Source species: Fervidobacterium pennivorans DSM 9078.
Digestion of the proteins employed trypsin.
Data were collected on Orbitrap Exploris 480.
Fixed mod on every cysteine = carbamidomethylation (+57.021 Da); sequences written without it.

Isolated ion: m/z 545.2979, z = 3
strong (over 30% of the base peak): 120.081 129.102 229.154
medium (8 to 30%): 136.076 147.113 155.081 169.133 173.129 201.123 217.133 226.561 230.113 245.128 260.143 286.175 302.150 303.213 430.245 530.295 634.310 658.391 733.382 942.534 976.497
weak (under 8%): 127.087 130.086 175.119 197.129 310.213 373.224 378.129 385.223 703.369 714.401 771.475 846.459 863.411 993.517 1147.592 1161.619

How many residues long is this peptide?
The peptide has 15 residues.

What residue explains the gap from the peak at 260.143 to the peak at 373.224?
Taking the difference yields 113.081, in agreement with leucine or isoleucine (L/I), residue mass 113.084.

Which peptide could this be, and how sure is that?
MKLSTMGNLKPFGPL
Probability correct: 0.99

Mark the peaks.
120.081,F immonium
229.154,y2
260.143,b2
286.175,y3
302.150,internal PFG
373.224,b3
430.245,internal KPFG
530.295,y5
658.391,y6
703.369,b13 2+
771.475,y7
863.411,b8
942.534,y9
976.497,b9

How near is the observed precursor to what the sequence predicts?
Error -0.8 ppm vs. calculated m/z 545.2983.

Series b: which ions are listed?
b2, b3, b8, b9 and b13.